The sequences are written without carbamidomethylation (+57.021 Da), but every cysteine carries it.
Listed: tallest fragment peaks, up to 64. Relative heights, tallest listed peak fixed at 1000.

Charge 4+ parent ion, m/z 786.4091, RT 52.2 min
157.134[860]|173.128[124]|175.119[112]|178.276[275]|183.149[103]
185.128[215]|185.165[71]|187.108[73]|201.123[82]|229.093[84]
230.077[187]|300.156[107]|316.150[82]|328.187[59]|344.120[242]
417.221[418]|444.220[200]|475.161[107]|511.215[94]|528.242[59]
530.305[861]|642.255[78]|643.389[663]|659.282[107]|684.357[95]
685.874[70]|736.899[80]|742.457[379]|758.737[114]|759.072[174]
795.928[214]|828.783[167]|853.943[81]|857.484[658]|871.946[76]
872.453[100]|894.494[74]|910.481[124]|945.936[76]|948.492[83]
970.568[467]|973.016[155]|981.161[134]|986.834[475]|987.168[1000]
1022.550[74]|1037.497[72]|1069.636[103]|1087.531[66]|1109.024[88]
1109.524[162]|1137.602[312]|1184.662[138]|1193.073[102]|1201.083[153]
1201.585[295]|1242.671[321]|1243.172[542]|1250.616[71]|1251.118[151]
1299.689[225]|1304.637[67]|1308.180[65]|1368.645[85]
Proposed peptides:
1. AIDNNMPLPTKEIDYKDDVLDVILNQR (0.99)
PTMs: none | Theoretical neutral mass: 3141.6016 Da | Share of listed intensity explained: 81%
What each peak is: 987.168 -> y25^3+ isotope, 530.305 -> y4, 157.134 -> a2, 643.389 -> y5, 857.484 -> y7, 1243.172 -> y21^2+ isotope, 986.834 -> y25^3+, 970.568 -> y8, 417.221 -> y3, 742.457 -> y6, 1242.671 -> y21^2+, 1137.602 -> y19^2+, 1201.585 -> b21^2+ isotope, 344.120 -> int(DNN), 1299.689 -> y11, 185.128 -> b2, 795.928 -> y13^2+, 230.077 -> int(DN), 759.072 -> y19^3+ isotope, 828.783 -> y21^3+, 1201.083 -> b21^2+, 1251.118 -> b22^2+ isotope, 1184.662 -> y10, 910.481 -> y23^3+, 758.737 -> y19^3+, 175.119 -> y1, 300.156 -> b3, 475.161 -> int(DNNM), 659.282 -> b6, 1069.636 -> y9, 684.357 -> int(PTKEID), 511.215 -> b5-NH3, 229.093 -> int(NN), 948.492 -> y24^3+, 642.255 -> b6-NH3, 1037.497 -> b18^2+, 1250.616 -> b22^2+, 1308.180 -> y22^2+, 528.242 -> b5, 328.187 -> int(DVL)

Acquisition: The biological source of the sample is Saccharomyces cerevisiae. Conditions of this sample: run type: fraction series; material: purified MCM2-7 double hexamer-Sld3/Sld7 protein complex; treatment: BS3 crosslinking; dose: 5 mM BS3; extract: tryptic peptides, size exclusion enriched crosslinked peptides; fraction: SEC fraction 6. The digestion used trypsin. The instrument in this experiment was Orbitrap Fusion Lumos.